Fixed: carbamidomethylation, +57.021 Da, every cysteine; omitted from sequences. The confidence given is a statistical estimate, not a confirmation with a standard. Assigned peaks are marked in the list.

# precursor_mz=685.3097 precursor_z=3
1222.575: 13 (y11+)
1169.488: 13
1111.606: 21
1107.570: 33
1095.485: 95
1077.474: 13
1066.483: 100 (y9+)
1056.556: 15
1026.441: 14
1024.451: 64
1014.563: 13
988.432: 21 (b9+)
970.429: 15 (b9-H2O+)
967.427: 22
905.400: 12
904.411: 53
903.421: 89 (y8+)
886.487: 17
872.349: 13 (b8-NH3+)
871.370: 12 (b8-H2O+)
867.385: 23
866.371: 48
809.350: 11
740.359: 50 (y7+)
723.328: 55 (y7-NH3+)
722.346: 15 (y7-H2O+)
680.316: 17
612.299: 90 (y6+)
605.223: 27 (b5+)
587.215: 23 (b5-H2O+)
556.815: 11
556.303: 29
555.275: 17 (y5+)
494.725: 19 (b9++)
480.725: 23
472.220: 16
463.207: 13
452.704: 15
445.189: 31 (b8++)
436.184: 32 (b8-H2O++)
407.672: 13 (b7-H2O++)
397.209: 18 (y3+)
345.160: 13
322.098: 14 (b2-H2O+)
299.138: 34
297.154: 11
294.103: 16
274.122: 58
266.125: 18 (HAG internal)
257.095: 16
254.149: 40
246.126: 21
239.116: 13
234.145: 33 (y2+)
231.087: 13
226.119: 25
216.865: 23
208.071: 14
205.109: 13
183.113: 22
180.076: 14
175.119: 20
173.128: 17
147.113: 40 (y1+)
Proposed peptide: [Acetyl]-CHAGHLNGVYYQGGTYSK
Match confidence: fair, 80%
Precursor neutral mass: 2052.907 Da

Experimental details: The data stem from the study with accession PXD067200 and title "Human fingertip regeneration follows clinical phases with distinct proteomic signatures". Source species: Homo sapiens. Enzyme used for proteolysis: trypsin. Instrument for these spectra: Q Exactive HF.